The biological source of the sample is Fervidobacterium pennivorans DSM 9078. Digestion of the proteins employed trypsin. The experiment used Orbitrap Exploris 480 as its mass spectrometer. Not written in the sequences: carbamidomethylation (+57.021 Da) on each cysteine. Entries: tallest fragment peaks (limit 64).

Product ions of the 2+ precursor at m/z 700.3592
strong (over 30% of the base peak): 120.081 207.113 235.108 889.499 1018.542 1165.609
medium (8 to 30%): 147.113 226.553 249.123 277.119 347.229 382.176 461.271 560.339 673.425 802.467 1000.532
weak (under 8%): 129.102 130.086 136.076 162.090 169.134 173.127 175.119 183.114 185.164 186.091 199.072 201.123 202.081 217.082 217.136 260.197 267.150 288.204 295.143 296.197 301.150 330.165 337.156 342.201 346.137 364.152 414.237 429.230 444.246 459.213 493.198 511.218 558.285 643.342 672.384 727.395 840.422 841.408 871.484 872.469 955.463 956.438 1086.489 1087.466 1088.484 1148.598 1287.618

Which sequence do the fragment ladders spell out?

Taking the precursor at m/z 700.3592 with its charge of 2+, we get a neutral mass of 1398.704 Da.

y series, read from the C-terminus, beginning at water plus a proton (19.018):
y1 147.113: +128.095 = K
y2 260.197: +113.084 = L/I
y3 347.229: +87.032 = S
y4 461.271: +114.042 = N
y5 560.339: +99.068 = V
y6 673.425: +113.086 = L/I
y7 802.467: +129.042 = E
y8 889.499: +87.032 = S
y9 1018.542: +129.043 = E
y10 1165.609: +147.067 = F
From the last y ion up to MH+: 234.10 = a gap (could be A + Y, or F + S, or H + P, in either order)

b series read N-terminus first; origin at a proton (1.007):
b2 235.108: +234.101 = a gap (could be A + Y, or F + S, or H + P, in either order)
b3 382.176: +147.068 = F
b4 511.218: +129.042 = E

So far the sequence reads <gap 234.101>FESELVNSLK, with masses in place of the unread parts. Any L could be I.

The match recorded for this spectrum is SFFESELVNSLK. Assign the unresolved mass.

234.101 Da is SF, whose residues add up to 234.100.
Total: 1398.703 Da calculated, 1398.704 Da from the precursor.

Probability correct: 99%
Identified fragments: 147.113: y1; 260.197: y2; 347.229: y3; 461.271: y4; 560.339: y5; 673.425: y6; 802.467: y7; 889.499: y8; 1018.542: y9; 1165.609: y10; 235.108: b2; 382.176: b3; 511.218: b4; 129.102: y1-H2O; 130.086: y1-NH3; 444.246: y4-NH3; 871.484: y8-H2O; 872.469: y8-NH3; 1000.532: y9-H2O; 207.113: a2; 173.127: int SL-CO; 183.114: int SL-H2O; 199.072: int ES-H2O; 201.123: int SL; 202.081: int NS; 217.082: int ES; 249.123: int FE-CO; 267.150: int FF-CO; 277.119: int FE; 295.143: int FF; 301.150: int VNS; 330.165: int SEL; 342.201: int ELV; 346.137: int FES-H2O; 364.152: int FES; 414.237: int LVNS; 120.081: immonium F